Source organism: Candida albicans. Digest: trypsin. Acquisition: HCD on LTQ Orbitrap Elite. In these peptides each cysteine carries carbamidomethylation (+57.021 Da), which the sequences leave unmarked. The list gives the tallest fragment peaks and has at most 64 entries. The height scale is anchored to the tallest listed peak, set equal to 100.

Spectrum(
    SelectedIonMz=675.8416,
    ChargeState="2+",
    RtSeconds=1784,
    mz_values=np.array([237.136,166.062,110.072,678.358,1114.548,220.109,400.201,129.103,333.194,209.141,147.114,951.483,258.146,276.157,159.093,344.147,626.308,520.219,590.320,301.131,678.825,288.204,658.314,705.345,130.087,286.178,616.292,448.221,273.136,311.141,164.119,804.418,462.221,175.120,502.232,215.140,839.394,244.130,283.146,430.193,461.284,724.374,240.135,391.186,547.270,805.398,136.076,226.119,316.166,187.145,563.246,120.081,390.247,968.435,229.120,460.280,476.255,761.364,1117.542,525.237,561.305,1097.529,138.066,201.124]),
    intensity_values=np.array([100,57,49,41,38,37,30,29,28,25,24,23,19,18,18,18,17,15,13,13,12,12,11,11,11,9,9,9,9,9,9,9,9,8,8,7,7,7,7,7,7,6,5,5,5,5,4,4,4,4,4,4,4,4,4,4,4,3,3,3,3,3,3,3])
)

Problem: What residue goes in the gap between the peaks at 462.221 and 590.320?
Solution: Measured gap 128.099 versus residue mass 128.095: a match to lysine (K).

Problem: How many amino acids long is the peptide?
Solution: The peptide is 11 residues long.

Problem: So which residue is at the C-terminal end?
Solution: Lysine (K).

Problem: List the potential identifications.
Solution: VHYFVDKADEK (0.99)

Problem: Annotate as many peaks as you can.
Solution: 110.072: H immonium; 120.081: F immonium; 129.103: y1-H2O; 130.087: y1-NH3; 136.076: Y immonium; 147.114: y1; 209.141: a2; 237.136: b2; 244.130: int(DK); 258.146: y2-H2O; 273.136: int(HY-CO); 276.157: y2; 283.146: int(YF-CO); 301.131: int(HY); 311.141: int(YF); 391.186: y3; 400.201: b3; 430.193: int(DKAD); 462.221: y4; 525.237: int(YFVD); 547.270: b4; 590.320: y5; 626.308: y10 2+; 705.345: y6; 761.364: b6; 804.418: y7; 951.483: y8; 1097.529: y9-NH3; 1114.548: y9

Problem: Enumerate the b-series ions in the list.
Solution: b2, b3, b4 and b6.

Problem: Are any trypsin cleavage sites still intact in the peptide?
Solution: 1 (after K7).

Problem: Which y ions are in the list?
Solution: y1, y2, y3, y4, y5, y6, y7, y8, y9 and y10.

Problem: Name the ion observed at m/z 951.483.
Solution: m/z 951.483, ion y8, the last 8 residues (FVDKADEK), charge 1+.